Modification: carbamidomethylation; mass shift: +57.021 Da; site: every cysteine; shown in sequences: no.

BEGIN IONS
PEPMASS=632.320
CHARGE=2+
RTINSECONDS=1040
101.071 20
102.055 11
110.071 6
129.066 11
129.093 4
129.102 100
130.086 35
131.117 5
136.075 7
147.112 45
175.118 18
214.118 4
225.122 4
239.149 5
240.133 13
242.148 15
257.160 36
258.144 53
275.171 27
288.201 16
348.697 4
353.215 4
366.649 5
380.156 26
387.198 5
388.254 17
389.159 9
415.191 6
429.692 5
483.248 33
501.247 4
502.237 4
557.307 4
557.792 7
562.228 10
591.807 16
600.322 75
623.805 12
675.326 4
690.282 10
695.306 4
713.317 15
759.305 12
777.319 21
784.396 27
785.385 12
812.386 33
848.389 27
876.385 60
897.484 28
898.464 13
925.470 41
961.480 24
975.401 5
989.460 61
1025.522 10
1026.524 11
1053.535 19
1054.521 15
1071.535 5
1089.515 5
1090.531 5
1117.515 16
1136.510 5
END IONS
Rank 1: REEM(ox)QSVLQK (prob. 0.99)
Modified residues: oxidation on M4 | Theoretical neutral mass: 1262.6289 Da | Cleavages seen: 7 of 9 | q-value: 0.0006 | Taxon: Mytilus edulis | Order taken from the database: R1-E3
Marked peaks: 101.071 is immonium Q | 102.055 is immonium E | 129.102 is y1-H2O | 130.086 is y1-NH3 | 147.112 is y1 | 257.160 is y2-H2O | 258.144 is y2-NH3 | 275.171 is y2 | 380.156 is b6-H2O++ | 387.198 is a3 | 388.254 is y3 | 389.159 is b6++ | 415.191 is b3 | 429.692 is b7-H2O++ | 562.228 is b4 | 600.322 is prec-CH4SO++ | 623.805 is prec-NH3++ | 690.282 is b5 | 713.317 is b6-CH4SO | 759.305 is b6-H2O | 777.319 is b6 | 812.386 is b7-CH4SO | 848.389 is a7 | 876.385 is b7 | 925.470 is b8-CH4SO | 961.480 is y8-NH3 | 989.460 is b8 | 1053.535 is b9-CH4SO | 1089.515 is y9-H2O | 1117.515 is b9

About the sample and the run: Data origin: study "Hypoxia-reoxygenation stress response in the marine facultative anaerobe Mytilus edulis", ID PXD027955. Source organism: Mytilus edulis. Protease: trypsin. Instrument used: Q Exactive.